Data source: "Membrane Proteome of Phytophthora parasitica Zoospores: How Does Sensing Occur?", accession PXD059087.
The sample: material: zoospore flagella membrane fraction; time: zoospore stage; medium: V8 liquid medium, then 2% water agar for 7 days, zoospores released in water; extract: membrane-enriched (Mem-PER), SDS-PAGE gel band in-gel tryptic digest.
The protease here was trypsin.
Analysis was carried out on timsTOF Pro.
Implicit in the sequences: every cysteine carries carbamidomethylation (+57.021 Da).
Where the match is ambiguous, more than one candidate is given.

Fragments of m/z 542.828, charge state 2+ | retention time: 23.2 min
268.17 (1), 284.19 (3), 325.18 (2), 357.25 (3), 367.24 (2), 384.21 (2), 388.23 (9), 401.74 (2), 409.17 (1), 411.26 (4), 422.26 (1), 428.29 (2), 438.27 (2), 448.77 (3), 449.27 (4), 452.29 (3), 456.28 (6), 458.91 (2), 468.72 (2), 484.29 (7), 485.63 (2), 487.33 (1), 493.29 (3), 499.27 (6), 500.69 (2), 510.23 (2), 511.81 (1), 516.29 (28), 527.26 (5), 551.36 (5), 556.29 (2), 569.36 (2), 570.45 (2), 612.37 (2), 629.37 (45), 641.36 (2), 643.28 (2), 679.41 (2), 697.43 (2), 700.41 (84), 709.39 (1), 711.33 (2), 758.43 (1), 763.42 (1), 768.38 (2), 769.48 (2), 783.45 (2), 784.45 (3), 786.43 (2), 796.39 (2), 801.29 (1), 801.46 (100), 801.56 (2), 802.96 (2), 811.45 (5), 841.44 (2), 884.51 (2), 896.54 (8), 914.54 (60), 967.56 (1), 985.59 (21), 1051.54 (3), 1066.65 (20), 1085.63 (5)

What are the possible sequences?
1) VALTAIQGVGR [confident]

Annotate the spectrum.
b(4)-H2O (367.24), y(4) (388.23), a(5) (428.29), b(5)-H2O (438.27), y(9)-H2O²⁺ (448.77), b(5) (456.28), y(10)-H2O²⁺ (484.29), y(10)²⁺ (493.29), y(5)-NH3 (499.27), y(5) (516.29), b(6)-H2O (551.36), b(6) (569.36), y(6) (629.37), b(7)-H2O (679.41), b(7) (697.43), y(7) (700.41), y(8)-H2O (783.45), y(8) (801.46), y(9)-H2O (896.54), y(9) (914.54), y(10)-H2O (967.56), y(10) (985.59)

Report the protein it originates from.
40S ribosomal protein S18 (AM587_10004270, A0A0W8BZL3), residues 35 to 45 (other genes whose proteins hold it: 1).

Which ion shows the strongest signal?
For m/z 801.46, the assignment is y(8): the last 8 residues (TAIQGVGR), charge 1+.